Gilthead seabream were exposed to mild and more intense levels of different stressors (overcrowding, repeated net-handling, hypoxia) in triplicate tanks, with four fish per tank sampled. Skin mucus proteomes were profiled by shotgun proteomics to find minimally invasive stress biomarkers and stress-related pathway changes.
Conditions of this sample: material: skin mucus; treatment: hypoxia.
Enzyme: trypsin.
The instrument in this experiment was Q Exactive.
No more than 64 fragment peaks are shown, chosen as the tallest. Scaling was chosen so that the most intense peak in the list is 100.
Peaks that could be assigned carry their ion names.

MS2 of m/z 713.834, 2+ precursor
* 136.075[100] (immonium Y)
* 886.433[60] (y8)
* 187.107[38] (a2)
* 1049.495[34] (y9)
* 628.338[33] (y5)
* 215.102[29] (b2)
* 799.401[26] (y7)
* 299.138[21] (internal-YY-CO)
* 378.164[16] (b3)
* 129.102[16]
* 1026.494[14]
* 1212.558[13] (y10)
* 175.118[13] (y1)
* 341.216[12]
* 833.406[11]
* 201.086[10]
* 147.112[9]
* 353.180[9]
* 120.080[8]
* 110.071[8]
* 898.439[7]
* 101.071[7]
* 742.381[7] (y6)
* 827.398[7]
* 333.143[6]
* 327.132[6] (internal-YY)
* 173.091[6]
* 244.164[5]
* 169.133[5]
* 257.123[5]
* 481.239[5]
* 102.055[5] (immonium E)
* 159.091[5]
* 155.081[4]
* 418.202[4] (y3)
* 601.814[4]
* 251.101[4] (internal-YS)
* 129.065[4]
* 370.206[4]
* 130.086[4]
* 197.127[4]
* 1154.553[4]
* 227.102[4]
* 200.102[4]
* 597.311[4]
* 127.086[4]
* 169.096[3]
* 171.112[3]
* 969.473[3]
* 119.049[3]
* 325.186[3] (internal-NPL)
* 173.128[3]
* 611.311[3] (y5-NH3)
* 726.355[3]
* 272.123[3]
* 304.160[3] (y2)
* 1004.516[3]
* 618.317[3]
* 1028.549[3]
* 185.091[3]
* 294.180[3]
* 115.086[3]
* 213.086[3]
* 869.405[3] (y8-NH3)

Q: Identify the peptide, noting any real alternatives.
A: DVYYSGNPLNER - 99%

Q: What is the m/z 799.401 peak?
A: For m/z 799.401, the assignment is y7: the last 7 residues (GNPLNER), charge 1+.

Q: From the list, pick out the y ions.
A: y1, y2, y3, y5, y6, y7, y8, y9 and y10.